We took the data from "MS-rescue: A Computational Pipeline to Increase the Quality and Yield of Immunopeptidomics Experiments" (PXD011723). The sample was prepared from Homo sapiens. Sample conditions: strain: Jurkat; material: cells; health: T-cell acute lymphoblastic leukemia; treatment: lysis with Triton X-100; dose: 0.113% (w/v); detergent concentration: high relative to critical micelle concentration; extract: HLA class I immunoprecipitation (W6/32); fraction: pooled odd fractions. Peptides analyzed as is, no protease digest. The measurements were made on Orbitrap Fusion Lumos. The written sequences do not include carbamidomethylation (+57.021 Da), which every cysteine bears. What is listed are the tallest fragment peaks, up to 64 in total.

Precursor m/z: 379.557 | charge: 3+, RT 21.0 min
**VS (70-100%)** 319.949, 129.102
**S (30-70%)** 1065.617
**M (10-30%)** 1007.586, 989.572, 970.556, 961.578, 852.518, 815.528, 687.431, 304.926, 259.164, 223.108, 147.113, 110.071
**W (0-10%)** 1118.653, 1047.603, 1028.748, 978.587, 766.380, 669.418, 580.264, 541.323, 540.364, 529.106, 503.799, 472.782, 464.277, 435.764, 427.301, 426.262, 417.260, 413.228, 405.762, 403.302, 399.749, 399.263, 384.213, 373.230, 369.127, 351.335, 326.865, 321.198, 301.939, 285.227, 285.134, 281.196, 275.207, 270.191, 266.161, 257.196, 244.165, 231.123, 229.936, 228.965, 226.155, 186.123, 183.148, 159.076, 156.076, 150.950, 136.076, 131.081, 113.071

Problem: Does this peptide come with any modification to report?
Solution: Negative.

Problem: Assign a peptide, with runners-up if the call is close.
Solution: ASYKFHKKK
Posterior probability: 99%

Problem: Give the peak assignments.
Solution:
- 110.07: imm(H)
- 129.10: y1-H2O
- 131.08: a2
- 136.08: imm(Y)
- 147.11: y1
- 159.08: b2
- 257.20: y2-H2O
- 275.21: y2
- 326.87: y7+++
- 399.75: y6-NH3++
- 403.30: y3
- 413.23: internal KFH
- 540.36: y4
- 541.32: internal KFHK
- 687.43: y5
- 815.53: y6
- 978.59: y7
- 1047.60: y8-H2O
- 1065.62: y8